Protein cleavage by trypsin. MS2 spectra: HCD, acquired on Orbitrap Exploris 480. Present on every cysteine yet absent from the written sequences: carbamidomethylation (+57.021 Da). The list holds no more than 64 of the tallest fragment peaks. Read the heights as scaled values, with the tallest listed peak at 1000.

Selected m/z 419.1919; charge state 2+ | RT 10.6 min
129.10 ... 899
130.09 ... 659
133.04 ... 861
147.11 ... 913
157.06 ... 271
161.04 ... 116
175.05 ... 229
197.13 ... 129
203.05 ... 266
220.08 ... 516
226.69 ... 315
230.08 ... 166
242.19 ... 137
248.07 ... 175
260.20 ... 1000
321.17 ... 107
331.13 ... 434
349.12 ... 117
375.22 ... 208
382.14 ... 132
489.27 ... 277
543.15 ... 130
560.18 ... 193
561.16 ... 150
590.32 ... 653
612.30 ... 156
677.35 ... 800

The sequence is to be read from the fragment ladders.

Converting the precursor at m/z 419.1919 (2+) to neutral mass gives 836.369 Da.

y series, C-terminal residue first, counted from water plus a proton (19.018):
y1 147.11: +128.09 = K
y2 260.20: +113.09 = L/I
y3 375.22: +115.02 = D
y4 489.27: +114.05 = N
y5 590.32: +101.05 = T
y6 677.35: +87.03 = S
Remaining mass between the last y ion and MH+: 160.03 = C(+57.02)

For the b series, read from the N-terminus and start from a proton (1.007):
b2 248.07: +247.06 = a mass that would fit C(+57.02) + S
b3 349.12: +101.05 = T

CSTNDLK is the matched peptide, and its calculated mass is 836.370 Da. The ladders do not distinguish L from I.

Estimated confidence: very strong
Matched peaks:
| m/z | ion |
|---|---|
| 147.11 | y1 |
| 260.20 | y2 |
| 375.22 | y3 |
| 489.27 | y4 |
| 590.32 | y5 |
| 677.35 | y6 |
| 248.07 | b2 |
| 349.12 | b3 |
| 129.10 | y1-H2O |
| 130.09 | y1-NH3 |
| 242.19 | y2-H2O |
| 560.18 | b5-H2O |
| 561.16 | b5-NH3 |
| 133.04 | a1 |
| 220.08 | a2 |
| 230.08 | ND internal |
| 331.13 | TND internal |